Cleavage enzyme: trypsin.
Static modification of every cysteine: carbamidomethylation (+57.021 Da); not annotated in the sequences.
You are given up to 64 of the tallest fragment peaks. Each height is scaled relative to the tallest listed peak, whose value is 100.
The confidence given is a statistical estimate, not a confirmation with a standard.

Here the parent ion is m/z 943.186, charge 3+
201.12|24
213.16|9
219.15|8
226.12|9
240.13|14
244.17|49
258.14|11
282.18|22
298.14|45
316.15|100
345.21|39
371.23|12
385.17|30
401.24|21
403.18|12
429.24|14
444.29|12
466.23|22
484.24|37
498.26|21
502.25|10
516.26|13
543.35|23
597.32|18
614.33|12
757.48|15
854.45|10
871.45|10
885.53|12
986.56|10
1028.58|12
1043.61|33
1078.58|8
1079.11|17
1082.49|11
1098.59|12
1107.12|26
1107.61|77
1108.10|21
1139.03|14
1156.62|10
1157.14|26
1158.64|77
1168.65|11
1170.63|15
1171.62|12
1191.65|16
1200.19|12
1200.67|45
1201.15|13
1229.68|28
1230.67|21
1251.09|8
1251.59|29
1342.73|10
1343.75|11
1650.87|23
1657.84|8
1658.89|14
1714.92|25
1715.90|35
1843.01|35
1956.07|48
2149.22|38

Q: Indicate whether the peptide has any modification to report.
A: Affirmative: oxidation on M15.

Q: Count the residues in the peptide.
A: It contains 28 residues.

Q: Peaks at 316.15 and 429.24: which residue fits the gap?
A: The match is leucine or isoleucine (L/I): gap 113.09, residue mass 113.08.

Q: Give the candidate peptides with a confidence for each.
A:
  LSDLSVGTVIKGPAM[+15.9949]LADGTQTIVVTPK, confident, 99%

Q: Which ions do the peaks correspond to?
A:
- internal VI, 213.16
- internal GPA, 226.12
- internal VGT-H2O, 240.13
- y(2), 244.17
- internal VGT, 258.14
- b(3)-H2O, 298.14
- b(3), 316.15
- y(3), 345.21
- internal GTVI, 371.23
- a(4), 401.24
- internal SDLS, 403.18
- b(4), 429.24
- y(4), 444.29
- b(5)-H2O, 498.26
- b(5), 516.26
- y(5), 543.35
- b(6)-H2O, 597.32
- y(7), 757.48
- b(9)-H2O, 854.45
- y(8), 885.53
- y(10), 1043.61
- y(21)++, 1078.58
- y(22)-NH3++, 1098.59
- y(22)++, 1107.12
- y(11), 1158.64
- y(24)-NH3++, 1191.65
- y(24)++, 1200.19
- y(12), 1229.68
- y(13), 1342.73
- y(17), 1714.92
- y(18), 1843.01
- y(19), 1956.07
- y(22)-CH4SO, 2149.22

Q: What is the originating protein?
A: 5-oxoprolinase (SMACR_03136, A0A8S8ZXX1), residues 717 to 744.

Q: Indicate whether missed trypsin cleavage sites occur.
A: 1 in total, after K11.

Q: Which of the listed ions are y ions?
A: y2, y3, y4, y5, y7, y8, y10, y11, y12, y13, y17, y18, y19, y21, y22 and y24.